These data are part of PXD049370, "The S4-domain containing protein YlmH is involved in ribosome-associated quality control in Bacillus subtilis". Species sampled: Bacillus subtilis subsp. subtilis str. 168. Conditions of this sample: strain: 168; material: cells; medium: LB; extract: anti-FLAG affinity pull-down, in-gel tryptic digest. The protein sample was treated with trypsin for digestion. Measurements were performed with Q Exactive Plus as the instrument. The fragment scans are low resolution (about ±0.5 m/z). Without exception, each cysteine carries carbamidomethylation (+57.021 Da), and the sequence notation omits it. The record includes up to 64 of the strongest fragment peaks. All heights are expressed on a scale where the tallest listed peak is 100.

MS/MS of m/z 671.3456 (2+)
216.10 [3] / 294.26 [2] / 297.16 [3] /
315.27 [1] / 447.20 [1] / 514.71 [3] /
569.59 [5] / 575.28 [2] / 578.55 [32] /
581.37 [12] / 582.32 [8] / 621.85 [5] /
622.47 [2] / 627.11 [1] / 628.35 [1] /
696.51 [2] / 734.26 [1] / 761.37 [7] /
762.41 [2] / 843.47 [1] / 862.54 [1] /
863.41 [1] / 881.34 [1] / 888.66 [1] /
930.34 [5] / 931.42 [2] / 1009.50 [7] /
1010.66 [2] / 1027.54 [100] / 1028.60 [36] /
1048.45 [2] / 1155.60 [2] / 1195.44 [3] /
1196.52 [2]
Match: VSKPSFDTWFK
Match confidence: 99%
Modified residues: none; Calculated mass: 1340.6765 Da; Precursor mass error: +0.1 ppm; Cleavages seen: 9 of 10; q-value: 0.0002; Protein: Replication initiation factor RepA (repA, Q84BM6); Protein positions: 282-292; Neutral mass: 1340.677 Da
Peaks accounted for: 294.26: y2 | 581.37: y4 | 696.51: y5 | 930.34: y7 | 1027.54: y8 | 514.71: y8 2+ | 578.55: y9 2+ | 621.85: y10 2+ | 761.37: b7 | 862.54: b8 | 1048.45: b9 | 1195.44: b10 | 1009.50: y8-H2O | 297.16: b3-H2O | 762.41: b7 iso1 | 931.42: y7 iso1 | 1010.66: y8-H2O iso1 | 1028.60: y8 iso1 | 1196.52: b10 iso1